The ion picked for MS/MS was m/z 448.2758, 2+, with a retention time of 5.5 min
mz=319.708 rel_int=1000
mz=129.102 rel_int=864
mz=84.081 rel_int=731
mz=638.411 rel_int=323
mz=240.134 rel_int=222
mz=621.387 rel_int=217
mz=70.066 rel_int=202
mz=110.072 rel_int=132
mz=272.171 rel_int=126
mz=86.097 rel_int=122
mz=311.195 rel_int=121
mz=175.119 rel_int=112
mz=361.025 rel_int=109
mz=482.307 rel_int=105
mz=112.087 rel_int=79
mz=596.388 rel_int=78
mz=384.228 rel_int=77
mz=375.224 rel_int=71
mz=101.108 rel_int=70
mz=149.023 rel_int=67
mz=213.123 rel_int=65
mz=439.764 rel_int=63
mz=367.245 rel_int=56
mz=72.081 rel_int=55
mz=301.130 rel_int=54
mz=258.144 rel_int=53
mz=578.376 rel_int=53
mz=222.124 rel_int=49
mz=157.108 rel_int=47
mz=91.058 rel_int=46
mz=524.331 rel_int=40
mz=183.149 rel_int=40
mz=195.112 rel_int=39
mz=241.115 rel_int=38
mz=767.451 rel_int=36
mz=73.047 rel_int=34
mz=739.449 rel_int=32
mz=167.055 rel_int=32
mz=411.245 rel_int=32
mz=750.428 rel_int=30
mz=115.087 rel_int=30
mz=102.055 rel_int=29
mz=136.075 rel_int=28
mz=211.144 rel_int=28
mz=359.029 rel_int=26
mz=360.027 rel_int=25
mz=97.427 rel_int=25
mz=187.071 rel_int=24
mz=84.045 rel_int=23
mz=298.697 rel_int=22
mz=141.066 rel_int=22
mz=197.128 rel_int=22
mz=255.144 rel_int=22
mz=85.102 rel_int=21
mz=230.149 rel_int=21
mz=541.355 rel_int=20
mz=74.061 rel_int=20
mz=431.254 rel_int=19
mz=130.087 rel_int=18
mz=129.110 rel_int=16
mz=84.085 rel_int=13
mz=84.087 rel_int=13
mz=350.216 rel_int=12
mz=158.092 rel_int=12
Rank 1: KRPELPR
Certainty: more likely than not
Neutral mass: 894.537 Da
Ion assignments:
ion	m/z
P immonium	70.07
E-H2O immonium	84.05
K-NH3 immonium	84.08
L/I immonium	86.10
a1	101.11
E immonium	102.06
R-NH3 immonium	112.09
y1-H2O	157.11
y1-NH3	158.09
y1	175.12
y2-NH3	255.14
y2	272.17
y3-H2O	367.25
y6-H2O++	375.22
y6++	384.23
p-NH3++	439.76
y6-NH3	750.43
y6	767.45

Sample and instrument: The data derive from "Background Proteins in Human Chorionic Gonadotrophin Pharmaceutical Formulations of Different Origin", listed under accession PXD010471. Sample origin: Homo sapiens. For digestion, trypsin was used. Mass spectrometer: Q Exactive. Fragmentation method: HCD.